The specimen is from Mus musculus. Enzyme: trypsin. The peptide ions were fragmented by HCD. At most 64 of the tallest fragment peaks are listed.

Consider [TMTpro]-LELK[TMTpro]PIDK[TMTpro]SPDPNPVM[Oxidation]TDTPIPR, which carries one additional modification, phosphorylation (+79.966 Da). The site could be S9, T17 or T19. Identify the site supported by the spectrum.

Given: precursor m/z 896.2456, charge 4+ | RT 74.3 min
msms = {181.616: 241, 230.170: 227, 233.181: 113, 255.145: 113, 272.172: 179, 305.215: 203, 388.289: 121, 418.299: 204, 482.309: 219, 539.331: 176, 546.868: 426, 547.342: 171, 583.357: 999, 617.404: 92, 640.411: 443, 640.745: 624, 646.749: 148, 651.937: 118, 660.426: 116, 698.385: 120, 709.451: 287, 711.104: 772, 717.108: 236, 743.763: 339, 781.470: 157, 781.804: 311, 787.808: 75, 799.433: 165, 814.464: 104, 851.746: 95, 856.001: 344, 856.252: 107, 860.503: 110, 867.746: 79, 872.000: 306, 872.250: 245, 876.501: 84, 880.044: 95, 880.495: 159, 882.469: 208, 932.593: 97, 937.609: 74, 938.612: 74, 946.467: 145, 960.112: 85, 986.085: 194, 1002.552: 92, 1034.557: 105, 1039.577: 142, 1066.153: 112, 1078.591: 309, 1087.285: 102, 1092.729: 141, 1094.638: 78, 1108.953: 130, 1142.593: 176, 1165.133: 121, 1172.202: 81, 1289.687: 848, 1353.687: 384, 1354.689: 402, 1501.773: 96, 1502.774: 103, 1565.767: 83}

[TMTpro]-LELK[TMTpro]PIDK[TMTpro]S[Phospho]PDPNPVM[Oxidation]TDTPIPR, with S9 as the site. The assignment to S9 agrees with b11^3 at 743.763, y10 at 1142.593 and y12 at 1353.687, while the assignment to T17 does not. Supporting ion data: y5 at 583.357, b11^3 at 743.763 and y12 at 1353.687. Fit: S9, not T19.

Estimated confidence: 99%
Fragment assignments:
255.145 → y2-NH3
272.172 → y2
305.215 → cleaved tag
418.299 → b1
482.309 → y4
546.868 → b4^2
547.342 → b2
583.357 → y5
617.404 → b8^3
651.937 → b6^2
660.426 → b3
698.385 → y6
709.451 → b7^2
743.763 → b11^3
799.433 → y7
882.469 → y8-CH4SO
946.467 → y8
960.112 → b9-H3PO4^2
1066.153 → b11-H3PO4^2
1078.591 → y10-CH4SO
1092.729 → b4
1142.593 → y10
1289.687 → y12-CH4SO
1353.687 → y12
1354.689 → y12 iso1
1501.773 → y14-CH4SO
1502.774 → y14-CH4SO iso1
1565.767 → y14